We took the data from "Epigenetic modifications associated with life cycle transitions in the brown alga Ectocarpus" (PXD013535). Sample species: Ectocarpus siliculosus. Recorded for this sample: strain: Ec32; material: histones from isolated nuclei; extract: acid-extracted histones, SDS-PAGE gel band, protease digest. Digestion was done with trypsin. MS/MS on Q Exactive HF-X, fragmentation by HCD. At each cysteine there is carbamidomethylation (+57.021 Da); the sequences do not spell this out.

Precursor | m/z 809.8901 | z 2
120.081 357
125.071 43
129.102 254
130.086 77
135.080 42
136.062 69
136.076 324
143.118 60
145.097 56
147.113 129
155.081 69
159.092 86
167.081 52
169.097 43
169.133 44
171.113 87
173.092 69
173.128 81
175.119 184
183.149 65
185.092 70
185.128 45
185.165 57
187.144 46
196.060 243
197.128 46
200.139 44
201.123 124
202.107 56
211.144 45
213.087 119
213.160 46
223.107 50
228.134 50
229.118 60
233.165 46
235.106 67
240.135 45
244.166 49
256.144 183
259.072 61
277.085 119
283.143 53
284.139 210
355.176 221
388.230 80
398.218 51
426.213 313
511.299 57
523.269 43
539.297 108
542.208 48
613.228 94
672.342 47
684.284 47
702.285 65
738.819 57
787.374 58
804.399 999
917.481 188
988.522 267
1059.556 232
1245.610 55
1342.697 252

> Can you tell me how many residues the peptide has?
Peptide length = 14 residues.

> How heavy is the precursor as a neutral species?
1617.766 Da. Working: subtract the proton mass 1.00728 from the m/z, then multiply by 2.

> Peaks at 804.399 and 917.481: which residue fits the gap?
That is a gap of 113.082, so it matches leucine or isoleucine (L/I) (residue mass 113.084).

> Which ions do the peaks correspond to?
120.08 (imm(F)), 159.09 (imm(W)), 175.12 (y1), 183.15 (int. IP-CO), 185.13 (int. AI), 211.14 (int. IP), 213.09 (b2-CH4SO), 256.14 (int. PW-CO), 259.07 (b2-H2O), 277.09 (b2), 284.14 (int. PW), 355.18 (int. PWA), 388.23 (y3), 426.21 (int. PWAA), 539.30 (int. PWAAI), 542.21 (b4-H2O), 684.28 (b6-H2O), 702.29 (b6), 787.37 (y7-NH3), 804.40 (y7), 917.48 (y8), 988.52 (y9), 1059.56 (y10), 1342.70 (y12)

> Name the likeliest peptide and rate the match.
EM(ox)PWAAIPFGDVNR
P(correct): 99%

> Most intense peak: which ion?
Peak at m/z 804.399, assigned y7: the last 7 residues (PFGDVNR), charge 1+.